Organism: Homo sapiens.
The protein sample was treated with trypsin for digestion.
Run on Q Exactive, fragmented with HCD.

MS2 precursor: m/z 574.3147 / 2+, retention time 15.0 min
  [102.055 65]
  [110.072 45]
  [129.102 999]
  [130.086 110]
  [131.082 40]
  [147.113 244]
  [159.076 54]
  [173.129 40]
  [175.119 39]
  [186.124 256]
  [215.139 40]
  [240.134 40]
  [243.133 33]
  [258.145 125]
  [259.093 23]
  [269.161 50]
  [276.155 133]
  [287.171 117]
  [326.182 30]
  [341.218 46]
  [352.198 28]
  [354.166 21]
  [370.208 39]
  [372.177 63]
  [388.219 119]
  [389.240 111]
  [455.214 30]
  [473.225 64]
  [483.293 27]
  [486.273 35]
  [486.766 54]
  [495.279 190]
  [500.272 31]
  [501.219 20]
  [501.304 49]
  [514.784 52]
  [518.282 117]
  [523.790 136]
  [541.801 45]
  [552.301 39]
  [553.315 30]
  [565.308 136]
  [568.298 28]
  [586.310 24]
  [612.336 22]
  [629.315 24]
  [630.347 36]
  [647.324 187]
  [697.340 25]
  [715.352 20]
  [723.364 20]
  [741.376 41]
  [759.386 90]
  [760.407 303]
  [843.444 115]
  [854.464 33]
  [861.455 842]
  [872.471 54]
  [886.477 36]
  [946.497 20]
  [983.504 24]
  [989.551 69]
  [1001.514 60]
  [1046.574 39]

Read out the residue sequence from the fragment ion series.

The neutral mass calculated from the precursor m/z 574.3147 and charge 2+ is 1146.615 Da.

Here is the y series, read from the C-terminus and starting from water plus a proton (19.018):
y1 147.113: +128.095 = K
y2 276.155: +129.042 = E
y3 389.240: +113.085 = L/I
y4 518.282: +129.042 = E
y5 647.324: +129.042 = E
y6 760.407: +113.083 = L/I
y7 861.455: +101.048 = T
y8 989.551: +128.096 = K
y9 1046.574: +57.023 = G
Last y -> MH+ (whole peptide): 101.05 = T

In the b series, reading runs from the N-terminus and begins at a proton (1.007):
b2 159.076: +158.069 = a gap consistent with A + S, or G + T
b3 287.171: +128.095 = K
b4 388.219: +101.048 = T
b5 501.304: +113.085 = L/I
b6 630.347: +129.043 = E
b7 759.386: +129.039 = E
b8 872.471: +113.085 = L/I
b9 1001.514: +129.043 = E
The last b ion falls 128.10 short of MH+ minus water, which corresponds to K

The sequence assigned to this spectrum is TGKTIEELEK, and its computed mass is 1146.613 Da. These steps cannot tell L from I.

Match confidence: 99%
Matched peaks: {"imm. E": 102.055, "y1-H2O": 129.102, "y1-NH3": 130.086, "a2": 131.082, "y1": 147.113, "b2": 159.076, "GK internal": 186.124, "TI internal": 215.139, "IE internal": 243.133, "y2-H2O": 258.145, "EE internal": 259.093, "b3-H2O": 269.161, "y2": 276.155, "b3": 287.171, "IEE-H2O internal": 354.166, "b4-H2O": 370.208, "IEE internal": 372.177, "b4": 388.219, "y3": 389.240, "TIEE internal": 473.225, "b5-H2O": 483.293, "y8-H2O(2+)": 486.273, "y8-NH3(2+)": 486.766, "y8(2+)": 495.279, "y4-H2O": 500.272, "EELE internal": 501.219, "b5": 501.304, "y9-H2O(2+)": 514.784, "y4": 518.282, "y9(2+)": 523.790, "precursor-H2O(2+)": 565.308, "b6-H2O": 612.336, "y5-H2O": 629.315, "b6": 630.347, "y5": 647.324, "b7-H2O": 741.376, "b7": 759.386, "y6": 760.407, "y7-H2O": 843.444, "b8-H2O": 854.464, "y7": 861.455, "b8": 872.471, "b9-H2O": 983.504, "y8": 989.551, "b9": 1001.514, "y9": 1046.574}